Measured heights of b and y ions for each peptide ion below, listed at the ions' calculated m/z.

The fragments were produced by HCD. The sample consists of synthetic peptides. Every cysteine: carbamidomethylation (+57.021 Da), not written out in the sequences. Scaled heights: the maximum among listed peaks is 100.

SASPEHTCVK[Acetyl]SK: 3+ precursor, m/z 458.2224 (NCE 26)
147.113	2	y1
159.076	25	b2
234.145	3	y2
246.108	4	b3
404.250	4	y3
451.232	11	y7++
503.319	2	y4
515.753	7	y8++
564.279	46	y9++
607.795	100	y10++
643.314	8	y11++
663.349	4	y5
764.397	8	y6
901.456	6	y7
1030.499	2	y8

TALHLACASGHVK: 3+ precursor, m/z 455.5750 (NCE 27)
147.113	41	y1
173.092	54	b2
192.124	20	y3++
246.181	16	y2
264.150	22	y5++
379.684	17	y7++
383.240	12	y3
384.197	16	b7++
423.235	25	b4
440.262	35	y4
527.294	98	y5
536.319	22	b5
540.274	67	y10++
596.816	100	y11++
598.331	93	y6
607.356	46	b6
609.806	10	b12++
632.335	53	y12++
758.361	51	y7
767.387	25	b7
829.398	33	y8
942.483	46	y9

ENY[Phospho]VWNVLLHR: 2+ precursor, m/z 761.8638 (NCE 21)
175.119	49	y1
312.178	55	y2
425.262	44	y3
487.122	19	b3
538.346	100	y4
586.191	34	b4
637.414	30	y5
640.321	19	y9++
697.342	45	y10++
751.457	59	y6
772.270	19	b5
937.537	98	y7
985.382	49	b7
1098.466	13	b8
1211.550	10	b9

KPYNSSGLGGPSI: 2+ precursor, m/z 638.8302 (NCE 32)
132.102	16	y1
219.134	17	y2
226.155	19	b2
316.187	100	y3
373.208	20	y4
389.218	7	b3
424.219	2	b8++
430.230	12	y5
452.730	5	b9++
481.241	7	b10++
503.261	5	b4
529.767	6	b11++
543.314	2	y6
573.283	10	b12++
590.293	7	b5
600.335	3	y7
677.325	6	b6
687.367	2	y8
734.347	11	b7
774.399	2	y9
847.431	38	b8
888.442	3	y10
904.452	28	b9
961.474	86	b10
1145.559	10	b12